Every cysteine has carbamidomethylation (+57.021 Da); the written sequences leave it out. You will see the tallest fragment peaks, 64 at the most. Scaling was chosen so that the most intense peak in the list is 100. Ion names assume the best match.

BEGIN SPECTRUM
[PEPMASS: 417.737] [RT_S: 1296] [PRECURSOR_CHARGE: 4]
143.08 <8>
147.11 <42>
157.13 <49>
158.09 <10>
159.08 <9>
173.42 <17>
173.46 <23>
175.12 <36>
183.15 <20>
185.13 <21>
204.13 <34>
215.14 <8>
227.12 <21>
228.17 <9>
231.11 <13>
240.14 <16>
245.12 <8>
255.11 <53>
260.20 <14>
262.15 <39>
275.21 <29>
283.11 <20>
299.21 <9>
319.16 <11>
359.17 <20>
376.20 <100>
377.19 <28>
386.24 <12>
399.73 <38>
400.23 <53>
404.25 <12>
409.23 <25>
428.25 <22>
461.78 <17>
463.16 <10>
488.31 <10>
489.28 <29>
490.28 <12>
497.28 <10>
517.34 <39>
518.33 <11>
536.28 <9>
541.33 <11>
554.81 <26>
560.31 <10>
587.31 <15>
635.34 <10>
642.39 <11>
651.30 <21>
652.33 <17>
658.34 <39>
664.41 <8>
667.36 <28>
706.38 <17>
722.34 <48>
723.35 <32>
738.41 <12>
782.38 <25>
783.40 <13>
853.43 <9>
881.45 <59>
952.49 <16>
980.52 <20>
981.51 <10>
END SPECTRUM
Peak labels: 175.12 = y1+, 262.15 = y2+, 376.20 = y3+, 489.28 = y4+, 560.31 = y5+, 228.17 = b2+, 461.78 = b9++, 554.81 = b11++, 158.09 = y1-NH3+, 245.12 = y2-NH3+, 359.17 = y3-NH3+, 738.41 = b15-H2O++
Candidate peptides:
  KVVN[Deamidated]GRPIGADALNSR: moderate, 80%

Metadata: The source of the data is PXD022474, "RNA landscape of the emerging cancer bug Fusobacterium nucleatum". Source organism: Fusobacterium nucleatum subsp. nucleatum ATCC 23726. Sample details: strain: ATCC 23726. The protein sample was treated with trypsin for digestion. The instrument in this experiment was Orbitrap Fusion; ions were fragmented by HCD.